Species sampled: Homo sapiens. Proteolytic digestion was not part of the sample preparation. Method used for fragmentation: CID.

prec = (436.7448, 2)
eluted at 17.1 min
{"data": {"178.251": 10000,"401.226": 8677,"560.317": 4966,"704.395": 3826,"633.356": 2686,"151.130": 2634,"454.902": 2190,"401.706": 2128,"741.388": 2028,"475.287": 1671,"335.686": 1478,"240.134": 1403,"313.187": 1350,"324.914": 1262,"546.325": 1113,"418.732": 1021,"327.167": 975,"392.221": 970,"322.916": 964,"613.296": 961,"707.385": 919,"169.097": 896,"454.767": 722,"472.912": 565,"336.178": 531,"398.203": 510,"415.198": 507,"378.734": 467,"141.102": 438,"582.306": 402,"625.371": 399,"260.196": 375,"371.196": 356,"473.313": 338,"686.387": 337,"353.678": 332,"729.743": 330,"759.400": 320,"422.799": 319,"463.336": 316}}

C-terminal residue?
L/I (leucine or isoleucine).

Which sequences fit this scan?
1. APASASQKL (0.99)

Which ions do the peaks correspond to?
a2	141.102
b2	169.097
b3	240.134
y2	260.196
b4	327.167
b8++	371.196
y8-H2O++	392.221
b5	398.203
y8++	401.226
y4	475.287
y5	546.325
b7	613.296
y6	633.356
y7-H2O	686.387
y7	704.395
b8	741.388